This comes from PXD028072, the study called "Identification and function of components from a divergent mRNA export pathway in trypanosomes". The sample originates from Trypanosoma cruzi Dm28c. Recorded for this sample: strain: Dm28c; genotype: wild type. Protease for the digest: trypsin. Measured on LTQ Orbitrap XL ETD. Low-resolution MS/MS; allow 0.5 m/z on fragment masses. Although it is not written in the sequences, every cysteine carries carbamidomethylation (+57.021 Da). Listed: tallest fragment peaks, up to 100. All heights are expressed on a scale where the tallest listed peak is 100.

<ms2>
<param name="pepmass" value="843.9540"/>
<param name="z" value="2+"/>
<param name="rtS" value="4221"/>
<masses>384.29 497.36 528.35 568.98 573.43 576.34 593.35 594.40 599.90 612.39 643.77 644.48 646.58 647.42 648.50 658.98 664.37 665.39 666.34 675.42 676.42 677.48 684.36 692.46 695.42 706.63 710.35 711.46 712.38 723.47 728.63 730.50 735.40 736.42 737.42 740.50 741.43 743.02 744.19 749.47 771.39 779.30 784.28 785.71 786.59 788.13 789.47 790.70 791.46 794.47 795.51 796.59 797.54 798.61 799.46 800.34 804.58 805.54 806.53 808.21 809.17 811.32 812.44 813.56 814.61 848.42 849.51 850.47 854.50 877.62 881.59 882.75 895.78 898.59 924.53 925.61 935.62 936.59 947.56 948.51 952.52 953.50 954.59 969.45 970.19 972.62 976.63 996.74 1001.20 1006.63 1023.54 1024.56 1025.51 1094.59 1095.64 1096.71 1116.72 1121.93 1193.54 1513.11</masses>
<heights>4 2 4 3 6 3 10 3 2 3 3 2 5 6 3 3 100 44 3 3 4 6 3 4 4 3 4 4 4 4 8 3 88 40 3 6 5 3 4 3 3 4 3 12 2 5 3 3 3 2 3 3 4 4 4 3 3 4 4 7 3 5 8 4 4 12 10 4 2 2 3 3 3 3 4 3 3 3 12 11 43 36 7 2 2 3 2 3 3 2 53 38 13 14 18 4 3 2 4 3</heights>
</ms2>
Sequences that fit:
* AFFQVFVLAPTQYR (99%)
PTMs: none
Error: +0.3 ppm
Intensity explained: 57%
Cleavages seen: 5 of 13
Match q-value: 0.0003
Precursor neutral mass: 1685.893 Da
Stretches of unproven order: A1-V5, P10-R14
Ion assignments:
- y5, 664.37
- y6, 735.40
- b9, 1023.54
- y5 isotope, 665.39
- b8, 952.52
- y6 isotope, 736.42
- b9 isotope, 1024.56
- y9, 1094.59
- y8, 947.56
- y7, 848.42
- b5, 593.35
- b6, 740.50
- b6-NH3, 723.47
- a6, 712.38
- a8, 924.53
- b5-NH3, 576.34
- b8-NH3, 935.62
- b5 isotope, 594.40
- b9-NH3, 1006.63